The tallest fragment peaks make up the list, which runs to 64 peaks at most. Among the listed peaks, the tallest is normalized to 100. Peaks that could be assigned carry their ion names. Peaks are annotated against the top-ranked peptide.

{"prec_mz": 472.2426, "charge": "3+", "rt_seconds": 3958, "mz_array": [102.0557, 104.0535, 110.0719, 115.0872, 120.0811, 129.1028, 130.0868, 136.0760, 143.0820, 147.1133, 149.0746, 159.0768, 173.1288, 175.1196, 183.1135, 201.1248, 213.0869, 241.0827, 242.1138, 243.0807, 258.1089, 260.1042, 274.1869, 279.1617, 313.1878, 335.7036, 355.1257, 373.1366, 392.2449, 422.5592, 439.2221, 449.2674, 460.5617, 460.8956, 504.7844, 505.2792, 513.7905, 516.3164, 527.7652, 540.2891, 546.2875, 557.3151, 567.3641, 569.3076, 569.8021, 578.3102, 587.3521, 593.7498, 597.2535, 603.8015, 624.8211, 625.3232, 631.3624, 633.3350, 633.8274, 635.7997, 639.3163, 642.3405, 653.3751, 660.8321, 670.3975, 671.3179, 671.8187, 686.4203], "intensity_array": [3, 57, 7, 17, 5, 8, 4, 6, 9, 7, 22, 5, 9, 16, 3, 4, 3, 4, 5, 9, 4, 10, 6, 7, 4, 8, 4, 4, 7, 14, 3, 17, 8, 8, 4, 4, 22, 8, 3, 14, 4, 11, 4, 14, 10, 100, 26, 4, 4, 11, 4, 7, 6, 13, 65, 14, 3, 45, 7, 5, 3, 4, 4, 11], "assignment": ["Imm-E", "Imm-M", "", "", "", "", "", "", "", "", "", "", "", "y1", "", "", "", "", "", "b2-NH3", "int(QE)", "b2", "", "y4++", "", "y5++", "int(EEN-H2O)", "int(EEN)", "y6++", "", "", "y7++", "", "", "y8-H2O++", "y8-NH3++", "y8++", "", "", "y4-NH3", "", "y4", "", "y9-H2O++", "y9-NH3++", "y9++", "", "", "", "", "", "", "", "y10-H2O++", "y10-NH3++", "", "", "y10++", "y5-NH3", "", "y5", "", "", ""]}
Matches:
1. MQEENIIPRER (0.99)
PTMs: none
Molecular formula: C58H99N19O20S
Precursor mass error: +1.8 ppm
Bonds covered: 8 of 10

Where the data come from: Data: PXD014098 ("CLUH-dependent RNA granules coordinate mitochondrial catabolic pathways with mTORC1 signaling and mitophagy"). Organism of origin: Mus musculus. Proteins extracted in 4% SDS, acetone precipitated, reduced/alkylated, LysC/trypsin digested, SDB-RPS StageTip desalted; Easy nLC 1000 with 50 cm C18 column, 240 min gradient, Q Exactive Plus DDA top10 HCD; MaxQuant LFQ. Sample details: material: primary hepatocytes; genotype: liver-specific Cluh knockout. Protease used: trypsin. Which fragmentation method? HCD.